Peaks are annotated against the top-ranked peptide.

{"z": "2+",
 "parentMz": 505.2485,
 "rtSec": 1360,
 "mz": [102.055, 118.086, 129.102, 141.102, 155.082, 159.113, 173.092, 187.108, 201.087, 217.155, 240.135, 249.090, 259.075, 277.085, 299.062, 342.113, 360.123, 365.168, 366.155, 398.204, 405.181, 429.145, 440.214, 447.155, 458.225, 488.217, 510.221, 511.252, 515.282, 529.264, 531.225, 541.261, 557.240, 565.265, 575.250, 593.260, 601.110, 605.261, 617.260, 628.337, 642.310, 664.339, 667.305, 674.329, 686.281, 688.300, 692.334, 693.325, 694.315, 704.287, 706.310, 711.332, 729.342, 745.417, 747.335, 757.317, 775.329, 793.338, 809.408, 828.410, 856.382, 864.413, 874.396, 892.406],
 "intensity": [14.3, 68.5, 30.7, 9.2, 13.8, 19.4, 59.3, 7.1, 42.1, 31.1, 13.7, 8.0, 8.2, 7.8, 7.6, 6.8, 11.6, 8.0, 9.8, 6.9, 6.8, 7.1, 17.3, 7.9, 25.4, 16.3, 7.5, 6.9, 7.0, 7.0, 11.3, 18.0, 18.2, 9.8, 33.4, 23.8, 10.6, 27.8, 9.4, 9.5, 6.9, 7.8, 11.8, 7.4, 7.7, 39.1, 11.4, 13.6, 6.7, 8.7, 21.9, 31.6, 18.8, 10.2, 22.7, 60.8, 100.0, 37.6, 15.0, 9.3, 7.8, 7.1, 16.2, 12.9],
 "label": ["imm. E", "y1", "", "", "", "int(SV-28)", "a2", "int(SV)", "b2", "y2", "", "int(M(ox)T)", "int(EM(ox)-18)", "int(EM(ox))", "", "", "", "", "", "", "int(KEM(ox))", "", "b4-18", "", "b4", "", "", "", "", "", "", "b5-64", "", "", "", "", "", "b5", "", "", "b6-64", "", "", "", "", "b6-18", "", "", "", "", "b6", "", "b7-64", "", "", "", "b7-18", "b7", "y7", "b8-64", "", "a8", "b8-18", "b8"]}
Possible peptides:
#1 AEKEM(ox)TSVV | 99%
Modified residues: oxidation on M5
Molecular formula: C41H72N10O17S
Monoisotopic mass: 1008.4798 Da
Cleavages seen: 6 of 8
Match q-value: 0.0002
Protein match: Bromodomain adjacent to zinc finger domain protein 2A (BAZ2A, Q9UIF9)
Stretches of unproven order: A1-E2, K3-E4

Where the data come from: The sample comes from Homo sapiens. Data were acquired on peptides that had not been treated with a protease. Acquired on Orbitrap Fusion.